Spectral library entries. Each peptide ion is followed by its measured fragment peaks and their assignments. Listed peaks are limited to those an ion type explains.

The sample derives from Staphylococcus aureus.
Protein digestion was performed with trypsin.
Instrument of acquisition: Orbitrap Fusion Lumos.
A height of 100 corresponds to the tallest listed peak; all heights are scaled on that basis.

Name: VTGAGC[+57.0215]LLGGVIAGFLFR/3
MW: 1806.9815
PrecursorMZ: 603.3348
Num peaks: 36
120.08 3 imm(F)
157.13 4 int. IA-28
173.13 4 a2
175.12 4 y1
185.13 4 int. IA
201.12 3 b2
214.12 1 int. GGV
240.13 2 b3-18
242.15 1 int. IAG
305.16 4 y2-17
322.19 4 y2
346.12 1 int. GAGC[+57.0215]
418.25 2 y3-17
435.27 7 y3
444.23 2 int. GC[+57.0215]LL
546.23 5 b6
582.34 12 y4
631.32 4 a7
639.36 88 y5
641.30 3 b7-18
659.32 11 b7
710.40 100 y6
744.41 2 a8
754.39 2 b8-18
772.40 10 b8
823.48 58 y7
858.45 3 a10
868.44 10 b10-18
886.44 32 b10
922.56 4 y8
957.52 3 a11
967.50 10 b11-18
979.58 6 y9
985.52 22 b11
1036.60 40 y10
1149.67 4 y11
Posterior probability: 0.99

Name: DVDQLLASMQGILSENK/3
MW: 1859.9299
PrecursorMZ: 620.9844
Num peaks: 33
129.10 8 y1-18
187.11 60 a2
191.09 6 int. SM-28
199.18 8 int. LL-28
215.10 18 b2
217.08 4 int. SE
219.08 4 int. SM
227.18 7 int. LL
244.09 28 int. DQ
260.11 5 int. MQ
261.16 30 y2
330.13 9 b3
357.18 23 int. DQL
372.19 9 y3-18
390.20 9 y3
435.74 12 y8-18^2+
458.19 17 b4
470.27 7 int. DQLL
477.23 61 y4
554.25 6 b5-17
571.28 22 b5
590.32 70 y5
684.36 13 b6
703.40 10 y6
755.40 10 b7
760.43 100 y7
842.43 8 b8
871.46 46 y8-17
888.48 35 y8
1019.52 7 y9
1106.57 16 y10
1177.59 11 y11
1290.69 8 y12
Posterior probability: 0.99